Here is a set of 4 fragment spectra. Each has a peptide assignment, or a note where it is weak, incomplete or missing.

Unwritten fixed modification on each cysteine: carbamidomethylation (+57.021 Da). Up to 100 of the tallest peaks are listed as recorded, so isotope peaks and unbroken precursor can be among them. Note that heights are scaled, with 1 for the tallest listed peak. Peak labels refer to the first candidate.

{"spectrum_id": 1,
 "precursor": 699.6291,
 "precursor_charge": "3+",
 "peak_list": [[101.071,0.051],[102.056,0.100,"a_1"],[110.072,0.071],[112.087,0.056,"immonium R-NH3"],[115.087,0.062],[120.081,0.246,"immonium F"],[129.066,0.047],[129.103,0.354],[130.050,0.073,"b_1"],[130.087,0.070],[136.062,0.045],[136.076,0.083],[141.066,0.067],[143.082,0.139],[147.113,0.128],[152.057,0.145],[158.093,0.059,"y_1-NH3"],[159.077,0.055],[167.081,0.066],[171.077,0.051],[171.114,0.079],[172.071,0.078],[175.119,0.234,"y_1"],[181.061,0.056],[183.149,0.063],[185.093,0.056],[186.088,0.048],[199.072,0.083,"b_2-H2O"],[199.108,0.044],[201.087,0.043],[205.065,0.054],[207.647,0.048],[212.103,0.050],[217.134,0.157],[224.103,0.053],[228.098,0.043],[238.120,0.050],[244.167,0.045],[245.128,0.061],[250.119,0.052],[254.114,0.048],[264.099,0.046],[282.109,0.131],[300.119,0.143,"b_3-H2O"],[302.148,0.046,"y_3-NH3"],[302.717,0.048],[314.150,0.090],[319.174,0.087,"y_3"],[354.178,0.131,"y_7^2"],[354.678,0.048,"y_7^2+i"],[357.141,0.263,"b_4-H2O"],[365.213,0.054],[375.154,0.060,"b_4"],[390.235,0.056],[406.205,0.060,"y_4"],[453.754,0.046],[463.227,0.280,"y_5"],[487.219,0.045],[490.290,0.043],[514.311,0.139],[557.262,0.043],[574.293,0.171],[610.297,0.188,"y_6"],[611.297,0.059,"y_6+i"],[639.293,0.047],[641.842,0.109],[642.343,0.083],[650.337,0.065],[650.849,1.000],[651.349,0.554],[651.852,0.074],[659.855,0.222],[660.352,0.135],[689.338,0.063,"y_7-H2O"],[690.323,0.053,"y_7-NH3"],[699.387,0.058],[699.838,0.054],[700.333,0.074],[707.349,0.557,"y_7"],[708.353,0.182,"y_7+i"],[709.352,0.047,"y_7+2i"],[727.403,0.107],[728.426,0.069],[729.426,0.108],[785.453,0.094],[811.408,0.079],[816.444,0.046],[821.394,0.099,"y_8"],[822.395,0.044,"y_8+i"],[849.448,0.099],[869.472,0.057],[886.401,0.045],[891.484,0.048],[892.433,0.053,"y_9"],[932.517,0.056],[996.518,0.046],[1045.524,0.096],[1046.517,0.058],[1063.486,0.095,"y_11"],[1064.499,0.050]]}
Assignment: [+42.0106]-SSTGFTS[+79.9663]PFGNANPFGSSGR
Reliability: favoured, 80%
Lower-ranked matches: [+42.0106]-SSTGFT[+79.9663]SPFGNANPFGSSGR [outside chance, 5%]; [+42.0106]-SS[+79.9663]TGFTSPFGNANPFGSSGR [outside chance, 5%]
Taxon: Neurospora crassa

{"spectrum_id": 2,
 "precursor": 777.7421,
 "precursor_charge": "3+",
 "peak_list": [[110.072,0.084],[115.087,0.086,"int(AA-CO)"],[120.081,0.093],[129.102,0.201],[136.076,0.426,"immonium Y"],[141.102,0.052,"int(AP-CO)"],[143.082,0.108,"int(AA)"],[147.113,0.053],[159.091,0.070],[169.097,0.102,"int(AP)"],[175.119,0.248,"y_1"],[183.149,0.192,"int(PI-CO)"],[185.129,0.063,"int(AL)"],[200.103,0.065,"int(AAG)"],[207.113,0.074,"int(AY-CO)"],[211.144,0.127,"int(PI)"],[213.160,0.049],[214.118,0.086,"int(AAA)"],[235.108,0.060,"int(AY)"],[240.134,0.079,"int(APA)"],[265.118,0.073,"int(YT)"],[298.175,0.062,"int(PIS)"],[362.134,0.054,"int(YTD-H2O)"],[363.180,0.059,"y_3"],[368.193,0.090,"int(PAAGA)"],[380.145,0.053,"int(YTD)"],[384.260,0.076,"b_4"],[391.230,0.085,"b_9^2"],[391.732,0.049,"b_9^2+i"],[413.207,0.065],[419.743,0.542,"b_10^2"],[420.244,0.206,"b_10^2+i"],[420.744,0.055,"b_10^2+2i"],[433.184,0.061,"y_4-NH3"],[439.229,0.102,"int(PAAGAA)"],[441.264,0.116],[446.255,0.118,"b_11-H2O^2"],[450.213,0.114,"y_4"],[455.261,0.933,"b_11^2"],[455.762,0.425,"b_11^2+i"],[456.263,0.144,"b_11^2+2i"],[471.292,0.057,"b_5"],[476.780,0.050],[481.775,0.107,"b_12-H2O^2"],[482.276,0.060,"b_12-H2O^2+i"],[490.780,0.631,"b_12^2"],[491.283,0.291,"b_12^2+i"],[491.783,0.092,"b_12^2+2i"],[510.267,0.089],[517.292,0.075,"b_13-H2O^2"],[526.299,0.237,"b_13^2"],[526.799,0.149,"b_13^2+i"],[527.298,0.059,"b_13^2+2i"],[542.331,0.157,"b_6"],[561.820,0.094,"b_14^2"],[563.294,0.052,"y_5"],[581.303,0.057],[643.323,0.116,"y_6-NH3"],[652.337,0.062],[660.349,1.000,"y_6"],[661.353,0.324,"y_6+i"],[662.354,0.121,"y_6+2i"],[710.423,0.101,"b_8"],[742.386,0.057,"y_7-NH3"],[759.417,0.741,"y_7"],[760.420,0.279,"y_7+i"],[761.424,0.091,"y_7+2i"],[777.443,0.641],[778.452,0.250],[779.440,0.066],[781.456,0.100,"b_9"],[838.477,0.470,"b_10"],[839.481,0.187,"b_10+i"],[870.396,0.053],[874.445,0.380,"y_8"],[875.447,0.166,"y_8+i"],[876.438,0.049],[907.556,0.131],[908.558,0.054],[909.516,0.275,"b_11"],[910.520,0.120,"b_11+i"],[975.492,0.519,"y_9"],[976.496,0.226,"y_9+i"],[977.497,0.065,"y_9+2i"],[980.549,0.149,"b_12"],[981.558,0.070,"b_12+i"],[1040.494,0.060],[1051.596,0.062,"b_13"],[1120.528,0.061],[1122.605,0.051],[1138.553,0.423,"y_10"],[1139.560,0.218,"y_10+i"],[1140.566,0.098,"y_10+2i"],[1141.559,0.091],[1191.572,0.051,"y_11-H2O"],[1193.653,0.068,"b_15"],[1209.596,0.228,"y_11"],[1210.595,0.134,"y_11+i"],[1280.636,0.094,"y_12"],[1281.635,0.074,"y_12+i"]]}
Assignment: KALASAPAAGAAAAAYTDVPISGMR
Reliability: secure, 99%
Theoretical neutral mass: 2330.2053 Da
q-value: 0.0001
Taxon: Neurospora crassa
Order taken from the database: K1-A4, P7-A8, G23-M24

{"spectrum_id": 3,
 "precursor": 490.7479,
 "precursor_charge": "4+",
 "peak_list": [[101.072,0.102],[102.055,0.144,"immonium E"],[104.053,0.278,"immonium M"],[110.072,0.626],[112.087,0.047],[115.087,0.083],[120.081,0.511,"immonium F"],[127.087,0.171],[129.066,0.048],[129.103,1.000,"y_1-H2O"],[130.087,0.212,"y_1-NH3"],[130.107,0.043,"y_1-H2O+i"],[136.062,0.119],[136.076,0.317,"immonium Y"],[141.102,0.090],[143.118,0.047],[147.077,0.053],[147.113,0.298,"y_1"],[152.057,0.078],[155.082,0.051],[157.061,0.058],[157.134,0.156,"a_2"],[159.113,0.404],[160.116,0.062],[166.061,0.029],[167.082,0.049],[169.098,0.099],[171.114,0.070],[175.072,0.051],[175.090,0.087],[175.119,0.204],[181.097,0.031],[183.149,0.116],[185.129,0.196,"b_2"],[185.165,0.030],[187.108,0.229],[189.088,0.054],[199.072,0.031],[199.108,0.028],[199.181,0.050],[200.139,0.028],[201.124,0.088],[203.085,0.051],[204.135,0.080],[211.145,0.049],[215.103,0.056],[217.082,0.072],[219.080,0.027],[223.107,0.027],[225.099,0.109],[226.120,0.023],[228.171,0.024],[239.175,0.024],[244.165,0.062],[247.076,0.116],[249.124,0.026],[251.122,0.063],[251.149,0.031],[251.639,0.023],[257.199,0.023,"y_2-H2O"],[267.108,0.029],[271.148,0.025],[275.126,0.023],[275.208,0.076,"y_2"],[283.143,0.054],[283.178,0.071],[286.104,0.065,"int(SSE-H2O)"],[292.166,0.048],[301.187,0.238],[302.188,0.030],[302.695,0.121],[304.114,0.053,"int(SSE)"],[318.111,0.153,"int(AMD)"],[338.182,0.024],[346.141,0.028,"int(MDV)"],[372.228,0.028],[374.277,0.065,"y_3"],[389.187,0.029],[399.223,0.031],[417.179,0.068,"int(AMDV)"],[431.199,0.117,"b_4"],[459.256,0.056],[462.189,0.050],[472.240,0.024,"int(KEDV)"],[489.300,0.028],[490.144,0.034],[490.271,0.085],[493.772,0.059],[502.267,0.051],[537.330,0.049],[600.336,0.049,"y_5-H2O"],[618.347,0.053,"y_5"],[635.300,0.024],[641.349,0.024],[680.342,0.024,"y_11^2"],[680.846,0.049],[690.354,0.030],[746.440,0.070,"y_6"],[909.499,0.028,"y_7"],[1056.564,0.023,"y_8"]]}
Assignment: IAMDVASSEFYKEDVKK
Reliability: secure, 99%
Theoretical neutral mass: 1958.9659 Da
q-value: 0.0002
Taxon: Neurospora crassa
Order taken from the database: I1-A2, M3-D4, V5-A6, S7-E9, E13-D14

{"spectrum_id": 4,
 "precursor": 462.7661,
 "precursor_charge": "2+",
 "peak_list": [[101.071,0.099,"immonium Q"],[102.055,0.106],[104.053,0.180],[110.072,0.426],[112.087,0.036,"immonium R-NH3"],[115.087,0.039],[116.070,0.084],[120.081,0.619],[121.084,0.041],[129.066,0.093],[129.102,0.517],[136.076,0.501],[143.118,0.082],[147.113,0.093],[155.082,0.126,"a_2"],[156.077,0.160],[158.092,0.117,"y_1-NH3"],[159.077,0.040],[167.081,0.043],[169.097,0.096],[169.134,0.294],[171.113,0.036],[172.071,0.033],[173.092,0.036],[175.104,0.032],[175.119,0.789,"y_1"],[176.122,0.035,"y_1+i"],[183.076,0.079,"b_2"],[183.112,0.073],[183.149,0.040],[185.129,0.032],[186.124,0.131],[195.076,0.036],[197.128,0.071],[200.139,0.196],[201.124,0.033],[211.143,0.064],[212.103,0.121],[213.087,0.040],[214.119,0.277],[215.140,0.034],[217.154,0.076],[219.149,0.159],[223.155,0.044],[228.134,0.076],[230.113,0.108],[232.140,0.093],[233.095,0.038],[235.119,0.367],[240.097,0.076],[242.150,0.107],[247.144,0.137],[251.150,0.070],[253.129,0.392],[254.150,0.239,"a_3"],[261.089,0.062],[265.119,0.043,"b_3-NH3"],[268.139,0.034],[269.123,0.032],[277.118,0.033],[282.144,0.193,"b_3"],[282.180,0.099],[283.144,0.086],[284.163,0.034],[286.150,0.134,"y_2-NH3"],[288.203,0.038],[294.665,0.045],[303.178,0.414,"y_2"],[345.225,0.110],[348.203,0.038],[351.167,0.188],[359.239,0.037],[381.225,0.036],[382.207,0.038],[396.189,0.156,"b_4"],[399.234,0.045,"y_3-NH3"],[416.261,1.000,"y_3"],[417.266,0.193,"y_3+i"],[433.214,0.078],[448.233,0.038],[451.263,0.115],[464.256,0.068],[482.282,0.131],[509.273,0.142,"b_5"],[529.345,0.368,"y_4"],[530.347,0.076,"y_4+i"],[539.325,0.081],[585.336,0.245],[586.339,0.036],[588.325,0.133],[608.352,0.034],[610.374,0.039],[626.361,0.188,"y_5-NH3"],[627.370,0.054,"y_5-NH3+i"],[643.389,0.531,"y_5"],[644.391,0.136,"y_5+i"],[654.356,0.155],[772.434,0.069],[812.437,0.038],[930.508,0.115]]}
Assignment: [-17.0265]-QAVNILQR
Reliability: secure, 99%
Theoretical neutral mass: 923.5189 Da
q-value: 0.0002
Taxon: Neurospora crassa
Order taken from the database: Q1-A2

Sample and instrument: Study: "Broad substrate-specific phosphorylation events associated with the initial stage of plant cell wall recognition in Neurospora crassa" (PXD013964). Source species: Neurospora crassa. The proteins were cleaved with trypsin. The measurements were made on Q Exactive.